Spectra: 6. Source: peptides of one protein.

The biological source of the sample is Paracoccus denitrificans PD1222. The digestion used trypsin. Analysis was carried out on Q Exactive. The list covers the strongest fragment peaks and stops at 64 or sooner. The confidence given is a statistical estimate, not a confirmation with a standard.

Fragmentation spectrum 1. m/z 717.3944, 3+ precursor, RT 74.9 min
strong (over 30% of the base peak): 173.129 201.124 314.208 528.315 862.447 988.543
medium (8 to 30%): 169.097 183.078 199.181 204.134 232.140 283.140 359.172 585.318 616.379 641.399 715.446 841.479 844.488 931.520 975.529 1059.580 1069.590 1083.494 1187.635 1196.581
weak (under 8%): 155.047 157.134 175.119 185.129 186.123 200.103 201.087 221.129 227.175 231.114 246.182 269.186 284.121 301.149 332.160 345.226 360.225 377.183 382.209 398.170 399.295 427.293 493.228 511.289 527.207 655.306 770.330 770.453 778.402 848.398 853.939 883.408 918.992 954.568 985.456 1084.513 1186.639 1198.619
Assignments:
  246.18 y2
  360.23 y3
  528.32 y5
  641.40 y6
  841.48 y8
  954.57 y9
  1069.59 y10
  778.40 y14++
  862.45 y16++
  918.99 y17++
  975.53 y18++
  201.12 b2
  314.21 b3
  427.29 b4
  511.29 y5-NH3
  853.94 y16-NH3++
  173.13 a2
  399.30 a4
  157.13 internal-LA-CO
  169.10 internal-PA
  183.08 internal-AE-H2O
  185.13 internal-LA
  199.18 internal-LI-CO
  201.09 internal-AE
  227.18 internal-LI
  283.14 internal-PAN
  382.21 internal-PANV
  398.17 internal-PADN
  527.21 internal-PADNE
  655.31 internal-PADNEK
Candidate: TVLIPADNEKDLAEIPANVK (90%) / TVLIPEDNAKDLAEIPANVK (10%)
The evidence is split between these peptides.

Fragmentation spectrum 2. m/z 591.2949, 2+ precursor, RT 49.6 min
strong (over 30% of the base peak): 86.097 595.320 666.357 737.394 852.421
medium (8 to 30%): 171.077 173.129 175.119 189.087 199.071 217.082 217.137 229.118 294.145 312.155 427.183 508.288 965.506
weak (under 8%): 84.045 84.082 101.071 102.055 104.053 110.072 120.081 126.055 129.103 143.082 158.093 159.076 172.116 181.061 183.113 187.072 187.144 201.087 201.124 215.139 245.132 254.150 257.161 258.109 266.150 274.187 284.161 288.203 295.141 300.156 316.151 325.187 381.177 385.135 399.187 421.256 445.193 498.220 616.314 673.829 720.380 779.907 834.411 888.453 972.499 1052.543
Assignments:
  175.12 y1
  274.19 y2
  421.26 y3
  508.29 y4
  595.32 y5
  666.36 y6
  737.39 y7
  852.42 y8
  965.51 y9
  1052.54 y10
  217.08 b2
  445.19 b4
  158.09 y1-NH3
  257.16 y2-NH3
  834.41 y8-H2O
  199.07 b2-H2O
  312.16 b3-H2O
  427.18 b4-H2O
  498.22 b5-H2O
  102.06 a1
  189.09 a2
  143.08 internal-AA
  159.08 internal-AS
  173.13 internal-SI-CO
  183.11 internal-SI-H2O
  187.07 internal-DA
  201.12 internal-SI
  229.12 internal-ID
  258.11 internal-DAA
  300.16 internal-IDA
  316.15 internal-SID
  84.05 imm E-H2O
  86.10 imm L/I
  120.08 imm F
Candidate: ESIDAASSFVR (99%)

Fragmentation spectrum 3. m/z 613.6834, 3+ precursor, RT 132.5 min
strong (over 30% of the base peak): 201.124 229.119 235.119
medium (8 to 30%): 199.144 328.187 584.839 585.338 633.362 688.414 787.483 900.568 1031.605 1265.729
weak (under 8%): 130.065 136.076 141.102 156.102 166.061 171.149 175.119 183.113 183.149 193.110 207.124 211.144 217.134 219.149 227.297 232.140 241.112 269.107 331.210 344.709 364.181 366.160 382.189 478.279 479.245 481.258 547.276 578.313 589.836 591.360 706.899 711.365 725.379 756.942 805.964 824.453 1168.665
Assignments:
  175.12 y1
  232.14 y2
  331.21 y3
  478.28 y4
  591.36 y5
  688.41 y6
  344.71 y6++
  787.48 y7
  900.57 y8
  1031.61 y9
  1168.67 y10
  584.84 y10++
  1265.73 y11
  633.36 y11++
  706.90 y12++
  805.96 y14++
  229.12 b2
  328.19 b3
  201.12 a2
  171.15 internal-VV-CO
  183.15 internal-PL-CO
  199.14 internal-VV
  207.12 internal-PH-CO
  211.14 internal-PL
  235.12 internal-PH
  241.11 internal-HM-CO
  269.11 internal-HM
  366.16 internal-PHM
  382.19 internal-FPH
  479.25 internal-PHMI
  481.26 internal-VFPH
  578.31 internal-PHMIV
  585.34 y10++ 13C
Candidate: DIVVFPHMIVPLFVGR (99%)

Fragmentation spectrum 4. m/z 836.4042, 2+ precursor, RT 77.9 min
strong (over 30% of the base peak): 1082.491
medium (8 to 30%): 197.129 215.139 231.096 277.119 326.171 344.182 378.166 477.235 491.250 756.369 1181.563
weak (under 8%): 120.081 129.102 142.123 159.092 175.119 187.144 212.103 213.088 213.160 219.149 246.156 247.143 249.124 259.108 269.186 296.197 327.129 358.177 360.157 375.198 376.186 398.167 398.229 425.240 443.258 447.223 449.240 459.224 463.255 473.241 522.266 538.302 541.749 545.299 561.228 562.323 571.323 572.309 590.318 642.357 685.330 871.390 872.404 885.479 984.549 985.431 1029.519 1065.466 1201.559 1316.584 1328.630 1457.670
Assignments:
  175.12 y1
  246.16 y2
  375.20 y3
  522.27 y4
  685.33 y5
  756.37 y6
  871.39 y7
  985.43 y8
  1082.49 y9
  541.75 y9++
  1181.56 y10
  1328.63 y11
  1457.67 y12
  215.14 b2
  344.18 b3
  491.25 b4
  590.32 b5
  1065.47 y9-NH3
  197.13 b2-H2O
  326.17 b3-H2O
  473.24 b4-H2O
  572.31 b5-H2O
  187.14 a2
  463.26 a4
  562.32 a5
  212.10 internal-PN
  213.09 internal-TE-H2O
  219.15 internal-FV-CO
  231.10 internal-TE
  247.14 internal-FV
  249.12 internal-EF-CO
  259.11 internal-EF-H2O
  277.12 internal-EF
  327.13 internal-PND
  358.18 internal-EFV-H2O
  360.16 internal-TEF-H2O
  376.19 internal-EFV
  378.17 internal-TEF
  398.17 internal-PNDA
  477.24 internal-TEFV
  561.23 internal-PNDAY
  120.08 imm F
Candidate: ITEFVPNDAYFEAR (99%)

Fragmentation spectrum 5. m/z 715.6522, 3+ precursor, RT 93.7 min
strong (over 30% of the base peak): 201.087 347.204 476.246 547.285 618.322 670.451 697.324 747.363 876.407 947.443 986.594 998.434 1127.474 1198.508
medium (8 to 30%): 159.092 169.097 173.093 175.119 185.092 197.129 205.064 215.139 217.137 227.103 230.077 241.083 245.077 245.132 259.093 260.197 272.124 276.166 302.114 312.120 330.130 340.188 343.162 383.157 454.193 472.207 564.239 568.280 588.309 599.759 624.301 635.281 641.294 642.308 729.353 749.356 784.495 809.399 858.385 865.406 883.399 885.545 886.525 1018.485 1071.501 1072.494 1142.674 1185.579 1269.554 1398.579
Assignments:
  175.12 y1
  276.17 y2
  347.20 y3
  476.25 y4
  547.29 y5
  618.32 y6
  747.36 y7
  876.41 y8
  947.44 y9
  1018.49 y10
  568.28 b5
  697.32 b6
  883.40 b7
  998.43 b8
  1127.47 b9
  1198.51 b10
  1269.55 b11
  1398.58 b12
  729.35 y7-H2O
  173.09 internal-AT
  201.09 internal-EA
  227.10 internal-PE
  241.08 internal-EE-H2O
  245.08 internal-DE
  259.09 internal-EE
  272.12 internal-EAA
  302.11 internal-WD
  312.12 internal-AEE-H2O
  330.13 internal-AEE
  340.19 internal-EPI
  343.16 internal-AAEA
  641.29 internal-PIEWD
  159.09 imm W
Candidate: MPEPIEWDEAAEEAAEATR (90%) / PMEPIEWDEAAEEAAEATR (5%)
The order of two neighbouring residues is in doubt.

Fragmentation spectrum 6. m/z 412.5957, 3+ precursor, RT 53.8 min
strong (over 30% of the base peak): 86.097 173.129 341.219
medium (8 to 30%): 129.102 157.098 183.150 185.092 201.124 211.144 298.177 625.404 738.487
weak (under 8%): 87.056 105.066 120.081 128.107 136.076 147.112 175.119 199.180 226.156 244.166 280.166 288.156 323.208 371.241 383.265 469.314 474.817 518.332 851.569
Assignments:
  147.11 y1
  244.17 y2
  341.22 y3
  469.31 y4
  625.40 y6
  738.49 y7
  851.57 y8
  474.82 y9++
  518.33 y10++
  201.12 b2
  288.16 b3
  129.10 y1-H2O
  226.16 y2-H2O
  323.21 y3-H2O
  173.13 a2
  157.10 internal-GV
  183.15 internal-PL-CO
  185.09 internal-SP
  211.14 internal-PL
  280.17 internal-ISP-H2O
  298.18 internal-ISP
  383.27 internal-LIGV
  86.10 imm L/I
Candidate: SISPLIGVKPPK (99%)

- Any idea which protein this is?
  Lon protease (lon, A1B832).

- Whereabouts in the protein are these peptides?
  DIVVFPHMIVPLFVGR (16-31), ITEFVPNDAYFEAR (98-111), ESIDAASSFVR (633-643), SISPLIGVKPPK (644-655), TVLIPADNEKDLAEIPANVK (730-749), MPEPIEWDEAAEEAAEATR (771-789).

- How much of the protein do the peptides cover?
  Out of 805 residues, 92; that is 11%.